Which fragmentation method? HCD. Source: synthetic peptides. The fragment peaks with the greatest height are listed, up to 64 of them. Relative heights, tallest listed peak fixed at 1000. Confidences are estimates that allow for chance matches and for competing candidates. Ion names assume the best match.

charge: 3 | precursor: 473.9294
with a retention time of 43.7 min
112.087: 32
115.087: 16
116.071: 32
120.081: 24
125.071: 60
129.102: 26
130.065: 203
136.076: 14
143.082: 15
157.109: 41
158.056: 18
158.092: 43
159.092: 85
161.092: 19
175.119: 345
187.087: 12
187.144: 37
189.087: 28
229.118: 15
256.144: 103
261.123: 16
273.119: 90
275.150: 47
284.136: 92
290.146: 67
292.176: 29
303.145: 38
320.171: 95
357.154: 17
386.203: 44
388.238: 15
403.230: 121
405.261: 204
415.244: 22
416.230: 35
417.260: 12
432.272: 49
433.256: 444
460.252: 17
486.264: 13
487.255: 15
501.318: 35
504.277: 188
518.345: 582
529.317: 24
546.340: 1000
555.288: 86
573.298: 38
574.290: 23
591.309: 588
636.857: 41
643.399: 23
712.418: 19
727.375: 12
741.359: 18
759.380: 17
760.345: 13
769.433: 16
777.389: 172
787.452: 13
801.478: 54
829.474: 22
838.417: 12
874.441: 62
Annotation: imm(R-NH3) 112.087; imm(Y) 136.076; y1-H2O 157.109; y1-NH3 158.092; imm(W) 159.092; int. ST-CO 161.092; y1 175.119; int. ST 189.087; int. LD 229.118; y2-NH3 273.119; y2 290.146; a2 292.176; b2-NH3 303.145; b2 320.171; y3-NH3 386.203; y3 403.230; a3 405.261; b6++ 415.244; b3-NH3 416.230; b3 433.256; y4-H2O 486.264; y4-NH3 487.255; y4 504.277; a4 518.345; b4-NH3 529.317; b4 546.340; y5-H2O 573.298; y5 591.309; y6-H2O 759.380; y6 777.389; a6 801.478; b6 829.474; y7 874.441
Sequences that fit: {"RYLLPWSTLDR": "99%"}
PTMs: none | Elemental formula: C66H102N18O17 | Calculated monoisotopic mass: 1418.7670 Da | Error: -0.5 ppm | Observed mass: 1418.766 Da | Residues whose order the peaks leave open: R1-Y2